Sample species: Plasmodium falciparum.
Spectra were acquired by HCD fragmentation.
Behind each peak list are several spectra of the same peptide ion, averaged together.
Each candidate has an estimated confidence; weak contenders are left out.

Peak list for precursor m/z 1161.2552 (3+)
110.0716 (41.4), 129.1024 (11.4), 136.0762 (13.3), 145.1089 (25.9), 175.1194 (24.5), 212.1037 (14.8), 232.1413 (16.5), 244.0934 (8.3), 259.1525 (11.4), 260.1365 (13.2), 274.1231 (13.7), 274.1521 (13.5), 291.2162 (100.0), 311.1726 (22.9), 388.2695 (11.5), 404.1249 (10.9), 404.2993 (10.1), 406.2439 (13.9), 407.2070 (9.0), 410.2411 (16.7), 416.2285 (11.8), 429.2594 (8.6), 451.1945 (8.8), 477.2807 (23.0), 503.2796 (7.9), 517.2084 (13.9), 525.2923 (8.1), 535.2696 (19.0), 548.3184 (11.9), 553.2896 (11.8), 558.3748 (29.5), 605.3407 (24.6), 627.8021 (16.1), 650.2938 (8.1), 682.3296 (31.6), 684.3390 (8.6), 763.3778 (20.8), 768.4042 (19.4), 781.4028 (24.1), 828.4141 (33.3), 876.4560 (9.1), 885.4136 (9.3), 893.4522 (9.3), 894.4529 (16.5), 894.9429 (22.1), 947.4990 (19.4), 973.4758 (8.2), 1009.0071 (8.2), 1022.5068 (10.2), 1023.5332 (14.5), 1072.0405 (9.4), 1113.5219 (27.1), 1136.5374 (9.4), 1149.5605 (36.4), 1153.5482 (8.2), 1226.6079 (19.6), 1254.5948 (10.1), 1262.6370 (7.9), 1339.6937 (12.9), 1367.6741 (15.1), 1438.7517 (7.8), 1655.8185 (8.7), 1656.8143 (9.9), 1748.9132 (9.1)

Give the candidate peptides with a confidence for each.
[iTRAQ4plex]-SPSHEVLEC[Carbamidomethyl]ALQTHPNVVIISEEYGAADK[iTRAQ4plex]
Confidence: 99%
Close rivals: none found

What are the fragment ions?
y1 at 291.22 | H immonium at 110.07 | b5 at 682.33 | y9 at 1113.52 | intact tag at 145.11 | y5 at 605.34 | b6 at 781.40 | y3 at 477.28 | internal-PNV at 311.17 | y10 at 1226.61 | y6 at 768.40 | internal-PNVV at 410.24 | b1 at 232.14 | b10^2+ at 627.80 | b11 at 1367.67 | internal-PN at 212.10 | b8 at 1023.53 | y2 at 406.24 | Y immonium at 136.08 | y11 at 1339.69 | y4 at 548.32 | b3 at 416.23 | b4 at 553.29 | b17^2+ at 1022.51 | b10 at 1254.59 | b18^2+ at 1072.04 | y15 at 1748.91 | internal-PSHE at 451.19 | b11^2+ at 684.34 | a4 at 525.29 | y12 at 1438.75

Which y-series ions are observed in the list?
y1, y2, y3, y4, y5, y6, y9, y10, y11, y12 and y15.